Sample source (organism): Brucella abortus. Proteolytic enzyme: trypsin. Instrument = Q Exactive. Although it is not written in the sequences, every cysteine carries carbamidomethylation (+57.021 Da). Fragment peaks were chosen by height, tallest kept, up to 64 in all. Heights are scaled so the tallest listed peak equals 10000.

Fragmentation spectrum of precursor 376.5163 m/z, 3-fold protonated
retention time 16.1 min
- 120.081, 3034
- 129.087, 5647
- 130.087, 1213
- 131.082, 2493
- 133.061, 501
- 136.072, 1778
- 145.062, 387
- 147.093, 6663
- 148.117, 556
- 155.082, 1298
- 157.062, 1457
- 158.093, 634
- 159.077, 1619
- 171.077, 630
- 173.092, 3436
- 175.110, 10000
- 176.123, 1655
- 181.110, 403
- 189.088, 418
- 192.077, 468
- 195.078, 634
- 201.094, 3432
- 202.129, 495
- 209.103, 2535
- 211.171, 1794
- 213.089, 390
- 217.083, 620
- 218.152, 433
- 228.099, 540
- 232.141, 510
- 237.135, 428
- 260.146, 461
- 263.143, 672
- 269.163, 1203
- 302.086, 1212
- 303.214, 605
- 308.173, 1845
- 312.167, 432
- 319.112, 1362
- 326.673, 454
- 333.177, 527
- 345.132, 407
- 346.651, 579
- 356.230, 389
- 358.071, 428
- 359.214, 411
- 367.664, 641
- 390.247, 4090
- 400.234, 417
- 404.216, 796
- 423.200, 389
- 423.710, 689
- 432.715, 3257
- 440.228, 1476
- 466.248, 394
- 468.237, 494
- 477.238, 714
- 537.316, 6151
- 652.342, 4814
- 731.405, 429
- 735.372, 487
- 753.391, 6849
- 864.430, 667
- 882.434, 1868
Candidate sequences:
* SSAETDFSKR (99%)
Modifications: none; Elemental formula: C46H74N14O19; Theoretical neutral mass: 1126.5255 Da; Error: +1.4 ppm; Bond coverage: 7 of 9; Species: Brucella abortus; Measured neutral mass: 1126.527 Da; Stretches of unproven order: K9-R10
Fragment annotation:
mz,ion
303.21,y2
390.25,y3
537.32,y4
269.16,y4++
652.34,y5
326.67,y5++
753.39,y6
882.43,y7
477.24,y8++
158.09,y1-NH3
864.43,y7-H2O
432.72,y7-H2O++
468.24,y8-H2O++
157.06,b2-H2O
228.10,b3-H2O
120.08,imm F